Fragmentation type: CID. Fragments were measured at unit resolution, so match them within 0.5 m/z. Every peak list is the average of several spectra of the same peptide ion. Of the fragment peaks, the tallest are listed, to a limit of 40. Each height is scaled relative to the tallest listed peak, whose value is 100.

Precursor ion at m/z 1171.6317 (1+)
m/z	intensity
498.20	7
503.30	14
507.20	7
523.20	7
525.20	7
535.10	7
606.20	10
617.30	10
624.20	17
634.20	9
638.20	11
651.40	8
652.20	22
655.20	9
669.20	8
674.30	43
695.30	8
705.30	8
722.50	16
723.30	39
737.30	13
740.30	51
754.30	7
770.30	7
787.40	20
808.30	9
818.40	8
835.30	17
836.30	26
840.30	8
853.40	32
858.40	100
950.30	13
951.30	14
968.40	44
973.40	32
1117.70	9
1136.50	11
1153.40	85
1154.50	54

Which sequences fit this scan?
- VVDALGNAIDGK [high]

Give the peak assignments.
503.30  y5
617.30  y6 +N
674.30  y7 +G
787.40  y8 +L
858.40  y9 +A
973.40  y10 +D
740.30  b8
853.40  b9 +I
968.40  b10 +D
840.30  y9-H2O
651.40  b7-H2O
723.30  b8-NH3

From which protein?
ATP synthase F(1) complex subunit alpha, mitochondrial (Atp5f1a, P15999), residues 150 to 161.

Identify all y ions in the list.
y5, y6, y7, y8, y9 and y10.

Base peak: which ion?
m/z 858.40 = y9; the last 9 residues (ALGNAIDGK), charge 1+.

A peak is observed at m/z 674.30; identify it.
m/z 674.30, ion y7, the last 7 residues (GNAIDGK), charge 1+.